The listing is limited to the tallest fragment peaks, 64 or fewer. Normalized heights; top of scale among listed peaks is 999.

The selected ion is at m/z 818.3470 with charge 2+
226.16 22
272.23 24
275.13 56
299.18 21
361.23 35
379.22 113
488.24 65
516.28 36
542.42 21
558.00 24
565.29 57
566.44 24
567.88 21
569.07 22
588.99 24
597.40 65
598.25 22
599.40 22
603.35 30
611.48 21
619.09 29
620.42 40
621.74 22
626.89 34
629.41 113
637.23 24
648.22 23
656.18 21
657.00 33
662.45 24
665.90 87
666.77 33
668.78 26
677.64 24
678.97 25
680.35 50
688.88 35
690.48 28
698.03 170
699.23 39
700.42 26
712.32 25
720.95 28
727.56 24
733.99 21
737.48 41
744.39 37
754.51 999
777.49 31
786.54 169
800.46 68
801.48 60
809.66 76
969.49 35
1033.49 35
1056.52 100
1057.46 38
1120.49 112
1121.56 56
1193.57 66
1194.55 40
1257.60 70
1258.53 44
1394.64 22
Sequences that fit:
1. LQHHSSSDDSGM(+15.99)YR, probability 99%
Formula: C65H98N22O26S; Calculated monoisotopic mass: 1634.6743 Da; Bonds covered: 9 of 13; Organism: Trypanosoma brucei; Measured neutral mass: 1634.679 Da
Annotation: y_12^2 at 698.03, y_5 at 629.41, b_3 at 379.22, y_10 at 1120.49, y_11 at 1257.60, y_10 M+1 at 1121.56, y_11 M+1 at 1258.53, y_6 at 744.39, b_4 at 516.28, b_3-H2O at 361.23, y_9 at 1033.49, b_7 at 777.49, b_5 at 603.35, b_6 at 690.48, a_6 at 662.45, y_12 at 1394.64, y_4 at 542.42

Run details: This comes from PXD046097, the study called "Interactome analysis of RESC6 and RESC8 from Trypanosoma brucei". The material is from Trypanosoma brucei. Experimental condition: strain: procyclic form 29-13; material: mitochondrial extract; extract: streptavidin pulldown of biotinylated proteins; genotype: RESC6-TurboID, RESC14 RNAi. Digestion enzyme: trypsin. Fragmentation by HCD; spectra measured on Orbitrap Fusion Lumos. Fragment tolerance: 0.5 m/z.